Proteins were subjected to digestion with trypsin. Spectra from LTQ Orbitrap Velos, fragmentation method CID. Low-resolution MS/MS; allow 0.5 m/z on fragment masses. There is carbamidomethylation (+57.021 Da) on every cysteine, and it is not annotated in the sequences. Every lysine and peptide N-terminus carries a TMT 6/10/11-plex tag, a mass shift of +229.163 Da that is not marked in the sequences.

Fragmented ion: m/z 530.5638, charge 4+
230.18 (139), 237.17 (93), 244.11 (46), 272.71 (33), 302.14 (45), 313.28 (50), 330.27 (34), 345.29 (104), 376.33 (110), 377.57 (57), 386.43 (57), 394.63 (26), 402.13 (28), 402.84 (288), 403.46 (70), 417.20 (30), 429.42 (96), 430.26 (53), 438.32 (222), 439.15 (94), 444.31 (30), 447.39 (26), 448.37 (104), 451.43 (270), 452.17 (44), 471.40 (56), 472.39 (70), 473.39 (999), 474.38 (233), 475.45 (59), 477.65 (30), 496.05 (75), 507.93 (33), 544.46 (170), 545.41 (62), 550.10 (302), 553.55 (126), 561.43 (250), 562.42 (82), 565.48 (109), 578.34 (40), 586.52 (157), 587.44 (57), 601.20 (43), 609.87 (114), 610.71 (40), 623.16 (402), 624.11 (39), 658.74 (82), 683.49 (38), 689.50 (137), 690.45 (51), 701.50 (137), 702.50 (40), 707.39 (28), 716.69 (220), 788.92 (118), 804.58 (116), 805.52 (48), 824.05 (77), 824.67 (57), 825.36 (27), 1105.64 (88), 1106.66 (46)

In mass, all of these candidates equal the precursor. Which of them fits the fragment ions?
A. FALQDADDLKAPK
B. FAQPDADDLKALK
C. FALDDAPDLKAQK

Option A, FALQDADDLKAPK.

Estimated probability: 99%
Annotated peaks: y2 473.39 | y7++ 623.16 | b5++ 402.84 | y4++ 451.43 | b3 561.43 | y2 13C 474.38 | b6++ 438.32 | y3 544.46 | b4 689.50 | b8++ 553.55 | b10++ 788.92 | b5 804.58 | b9++ 609.87 | y1 376.33 | y6++ 565.48 | b4++ 345.29 | b2 448.37 | b6-H2O++ 429.42 | y2++ 237.17 | b8 1105.64 | b3 13C 562.42 | y8++ 658.74 | b11++ 824.05 | y3 13C 545.41 | b4 13C 690.45 | b5 13C 805.52 | b8 13C 1106.66 | y5++ 507.93